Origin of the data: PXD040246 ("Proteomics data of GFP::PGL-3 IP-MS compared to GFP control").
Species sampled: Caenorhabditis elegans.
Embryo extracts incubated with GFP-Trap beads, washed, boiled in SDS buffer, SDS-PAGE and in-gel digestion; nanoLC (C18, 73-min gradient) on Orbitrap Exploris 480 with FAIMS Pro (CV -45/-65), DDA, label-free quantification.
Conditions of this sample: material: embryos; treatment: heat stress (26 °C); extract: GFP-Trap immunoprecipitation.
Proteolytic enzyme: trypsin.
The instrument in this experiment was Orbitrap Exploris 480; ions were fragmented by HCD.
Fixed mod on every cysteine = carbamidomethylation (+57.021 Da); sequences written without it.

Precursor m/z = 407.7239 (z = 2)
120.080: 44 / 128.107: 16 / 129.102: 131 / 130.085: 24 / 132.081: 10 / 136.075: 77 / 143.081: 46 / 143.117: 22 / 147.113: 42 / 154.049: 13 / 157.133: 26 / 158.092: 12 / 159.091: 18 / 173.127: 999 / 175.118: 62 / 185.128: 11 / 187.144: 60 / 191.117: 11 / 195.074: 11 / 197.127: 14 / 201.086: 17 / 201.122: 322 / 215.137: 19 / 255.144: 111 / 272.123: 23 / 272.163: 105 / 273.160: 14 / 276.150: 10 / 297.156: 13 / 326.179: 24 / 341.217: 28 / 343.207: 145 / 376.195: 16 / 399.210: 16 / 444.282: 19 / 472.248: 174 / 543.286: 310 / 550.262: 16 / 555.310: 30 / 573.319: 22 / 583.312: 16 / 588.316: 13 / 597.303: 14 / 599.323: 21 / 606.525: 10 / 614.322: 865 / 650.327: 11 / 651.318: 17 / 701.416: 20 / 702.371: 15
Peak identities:
y(1)+ +R	175.118
y(3)+ +AP	343.207
y(4)+ +E	472.248
y(5)+ +A	543.286
y(6)+ +A	614.322
b(2)+ +SL	201.122
b(3)+ +A	272.163
y(1)-NH3+	158.092
y(2)-NH3+	255.144
y(3)-NH3+	326.179
y(6)-NH3+	597.303
a(2)+	173.127
precursor-NH3++	399.210
AA internal	143.081
LA-CO internal	157.133
LA internal	185.128
AE internal	201.086
AAE internal	272.123
Possible identities:
#1 SLAAEAPR (99%)
Mods: none | Error: -1.5 ppm | Protein: Mortality factor related protein 1 (mrg-1, A7DTF0) | Protein positions: 90-97 | Species: Caenorhabditis elegans | Observed mass: 813.433 Da | Order not fixed by the main ion series: S1-L2, A6-P7